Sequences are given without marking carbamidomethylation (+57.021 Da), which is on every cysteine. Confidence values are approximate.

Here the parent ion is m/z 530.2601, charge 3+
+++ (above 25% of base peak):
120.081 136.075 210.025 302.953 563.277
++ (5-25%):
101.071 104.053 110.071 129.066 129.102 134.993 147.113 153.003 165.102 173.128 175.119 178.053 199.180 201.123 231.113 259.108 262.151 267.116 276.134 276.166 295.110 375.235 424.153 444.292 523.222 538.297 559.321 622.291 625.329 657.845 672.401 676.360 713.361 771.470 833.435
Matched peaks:
| m/z | ion |
|---|---|
| 101.071 | imm Q |
| 104.053 | imm M |
| 136.075 | imm Y |
| 175.119 | y1 |
| 267.116 | a2 |
| 276.166 | y2 |
| 295.110 | b2 |
| 424.153 | b3 |
| 523.222 | b4 |
| 563.277 | y5 |
| 622.291 | b5 |
| 676.360 | y6 |
Peptide candidates:
  MYEVVYQIGTETR (confident)
Modifications: none | Formula: C70H109N17O23S | Precursor error: -1.1 ppm | Matched intensity: 34% | Protein: Prenylcysteine oxidase 1 (PCYOX1, Q9UHG3) | Location: 292-304 | Observed mass: 1587.758 Da | Order taken from the database: M1-Y2, Y6-Q7, G9-E11

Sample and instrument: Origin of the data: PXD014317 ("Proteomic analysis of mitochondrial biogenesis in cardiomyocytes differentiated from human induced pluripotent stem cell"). The study's record names Homo sapiens and Mus musculus. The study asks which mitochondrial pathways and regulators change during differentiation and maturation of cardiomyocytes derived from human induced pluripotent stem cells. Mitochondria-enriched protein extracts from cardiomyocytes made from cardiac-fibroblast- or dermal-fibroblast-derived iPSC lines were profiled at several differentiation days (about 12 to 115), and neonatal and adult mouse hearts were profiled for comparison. Sample conditions: material: iPSC-derived cardiomyocytes; time: day 13 of differentiation; extract: mitochondria-enriched protein extract. The digestion used trypsin. Spectra were acquired on Q Exactive.